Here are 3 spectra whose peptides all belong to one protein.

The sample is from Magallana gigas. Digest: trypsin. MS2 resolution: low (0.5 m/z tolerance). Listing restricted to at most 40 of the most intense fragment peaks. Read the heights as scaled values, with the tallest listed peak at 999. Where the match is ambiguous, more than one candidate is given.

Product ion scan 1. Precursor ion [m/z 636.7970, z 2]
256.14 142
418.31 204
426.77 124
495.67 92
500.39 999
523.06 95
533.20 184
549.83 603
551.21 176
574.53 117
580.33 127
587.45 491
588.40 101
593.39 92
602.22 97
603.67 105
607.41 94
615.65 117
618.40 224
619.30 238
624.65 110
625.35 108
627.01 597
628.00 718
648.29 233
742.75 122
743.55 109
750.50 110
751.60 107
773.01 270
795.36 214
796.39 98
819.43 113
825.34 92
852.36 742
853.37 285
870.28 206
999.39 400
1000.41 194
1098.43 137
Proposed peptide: SSVFGFDDKDR - confident
Annotation: y3 418.31, y4 533.20, y5 648.29, y6 795.36, y7 852.36, y7^2 426.77, y8 999.39, y8^2 500.39, y10^2 593.39, b6 625.35, b3-18 256.14, y9^2 or b10^2 549.83, b10 or y9 1098.43, precursor-18^2 628.00, y6 13C 796.39, y7 13C 853.37, y8 13C 1000.41

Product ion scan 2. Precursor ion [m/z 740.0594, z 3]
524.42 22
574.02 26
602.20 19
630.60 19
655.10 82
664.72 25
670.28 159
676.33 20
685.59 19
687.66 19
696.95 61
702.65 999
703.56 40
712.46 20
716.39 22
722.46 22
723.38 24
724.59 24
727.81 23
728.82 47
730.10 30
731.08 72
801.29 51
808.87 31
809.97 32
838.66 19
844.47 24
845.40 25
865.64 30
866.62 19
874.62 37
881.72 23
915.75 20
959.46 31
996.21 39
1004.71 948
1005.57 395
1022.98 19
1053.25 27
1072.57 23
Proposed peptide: IPPYYYLHVLDQNLNVTR - confident
Annotation: y6 716.39, y7 844.47, y8 959.46, y9 1072.57, y11^2 655.10, y14^2 874.62, y16^2 1004.71, y16^3 670.28, y17^2 1053.25, y17^3 702.65, b9^2 574.02, b13^2 808.87

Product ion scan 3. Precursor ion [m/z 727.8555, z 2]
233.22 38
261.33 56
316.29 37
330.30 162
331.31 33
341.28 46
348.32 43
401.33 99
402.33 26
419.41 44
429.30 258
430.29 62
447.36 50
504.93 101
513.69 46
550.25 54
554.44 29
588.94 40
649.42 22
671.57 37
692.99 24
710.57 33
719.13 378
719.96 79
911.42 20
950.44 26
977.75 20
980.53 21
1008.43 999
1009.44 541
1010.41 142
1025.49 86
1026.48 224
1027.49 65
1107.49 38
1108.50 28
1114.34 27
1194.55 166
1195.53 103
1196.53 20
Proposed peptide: IFSVPDFVGDAC[+57.0215]K - confident
Annotation: y5 550.25, y6 649.42, y8 911.42, y9 1008.43, y9^2 504.93, y10 1107.49, y10^2 554.44, y11 1194.55, y12^2 671.57, b2 261.33, b3 348.32, b4 447.36, b3-18 330.30, b4-18 429.30, a2 233.22, a4 419.41, precursor-18^2 719.13, y9 13C 1009.44, y10 13C 1108.50, y11 13C 1195.53

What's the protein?
Major vault protein (CGI_10024475, K1QQR1).

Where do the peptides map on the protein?
IPPYYYLHVLDQNLNVTR (12-29), IFSVPDFVGDACK (559-571), SSVFGFDDKDR (599-609).

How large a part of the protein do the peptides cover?
Covered: 42 of 857 residues = 5%.